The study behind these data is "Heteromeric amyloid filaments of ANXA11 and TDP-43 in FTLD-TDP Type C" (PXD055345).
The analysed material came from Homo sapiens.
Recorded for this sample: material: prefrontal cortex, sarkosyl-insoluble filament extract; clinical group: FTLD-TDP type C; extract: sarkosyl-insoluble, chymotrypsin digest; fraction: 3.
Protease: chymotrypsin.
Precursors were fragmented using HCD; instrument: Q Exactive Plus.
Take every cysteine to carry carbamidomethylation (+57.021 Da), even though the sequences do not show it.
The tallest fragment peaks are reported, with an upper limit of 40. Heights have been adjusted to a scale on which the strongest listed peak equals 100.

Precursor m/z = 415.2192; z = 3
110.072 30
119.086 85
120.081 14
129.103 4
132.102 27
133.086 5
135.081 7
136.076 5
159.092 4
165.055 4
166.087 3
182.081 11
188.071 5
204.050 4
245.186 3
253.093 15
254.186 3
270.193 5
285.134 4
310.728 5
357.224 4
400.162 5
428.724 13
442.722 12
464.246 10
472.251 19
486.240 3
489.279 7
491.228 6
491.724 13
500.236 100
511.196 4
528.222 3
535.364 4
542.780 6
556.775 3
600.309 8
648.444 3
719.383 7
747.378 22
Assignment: RLSDQFHDIL (99%)
Precursor mass error: +0.1 ppm
Intensity explained: 60%
Cleavages seen: 8 of 9
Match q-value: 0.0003
From protein: Programmed cell death protein 6 (PDCD6, O75340)
Precursor neutral mass: 1242.636 Da
Order taken from the database: R1-L2
Assigned peaks: 110.072 [imm. H] | 120.081 [imm. F] | 132.102 [y1] | 245.186 [y2] | 253.093 [internal-HD] | 270.193 [b2] | 285.134 [internal-FH] | 357.224 [b3] | 400.162 [internal-FHD] | 442.722 [b7 2+] | 472.251 [b4] | 491.228 [b8-H2O 2+] | 491.724 [b8-NH3 2+] | 500.236 [b8 2+] | 528.222 [internal-DQFH] | 556.775 [b9 2+] | 600.309 [b5] | 719.383 [a6] | 747.378 [b6]